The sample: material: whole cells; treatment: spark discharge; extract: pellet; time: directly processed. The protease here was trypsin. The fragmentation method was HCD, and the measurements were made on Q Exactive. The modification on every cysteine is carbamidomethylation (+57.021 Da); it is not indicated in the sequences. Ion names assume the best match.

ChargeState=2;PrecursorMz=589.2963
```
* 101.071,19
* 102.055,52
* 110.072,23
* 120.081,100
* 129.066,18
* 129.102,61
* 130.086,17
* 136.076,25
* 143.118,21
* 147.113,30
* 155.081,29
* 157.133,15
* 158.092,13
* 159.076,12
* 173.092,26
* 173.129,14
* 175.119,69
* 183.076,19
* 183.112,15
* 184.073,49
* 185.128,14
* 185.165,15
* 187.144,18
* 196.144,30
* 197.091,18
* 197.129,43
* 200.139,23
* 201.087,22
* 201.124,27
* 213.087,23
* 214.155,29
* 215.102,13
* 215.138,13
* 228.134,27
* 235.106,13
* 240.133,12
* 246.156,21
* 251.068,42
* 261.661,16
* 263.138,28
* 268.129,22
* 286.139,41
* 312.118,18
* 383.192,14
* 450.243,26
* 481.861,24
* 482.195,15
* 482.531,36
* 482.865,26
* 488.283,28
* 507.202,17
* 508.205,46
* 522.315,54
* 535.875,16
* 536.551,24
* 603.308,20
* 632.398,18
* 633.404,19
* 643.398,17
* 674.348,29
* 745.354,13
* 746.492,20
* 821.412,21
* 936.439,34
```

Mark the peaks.
175.12 y1; 246.16 y2; 488.28 y4; 603.31 y5; 674.35 y6; 821.41 y7; 936.44 y8; 158.09 y1-NH3; 101.07 a1; 214.16 a2; 102.06 imm E; 120.08 imm F

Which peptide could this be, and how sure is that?
QIDFADLEAR (prob. 0.99)

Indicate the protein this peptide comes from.
WW domain-containing protein (D9Q98_003349, A0A9D4TSV9), residues 66 to 75.

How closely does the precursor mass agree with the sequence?
The m/z calculates to 589.2960, so the error is +0.5 ppm.

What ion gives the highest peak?
The peak at m/z 120.081 comes from imm F, that is, the immonium ion of phenylalanine.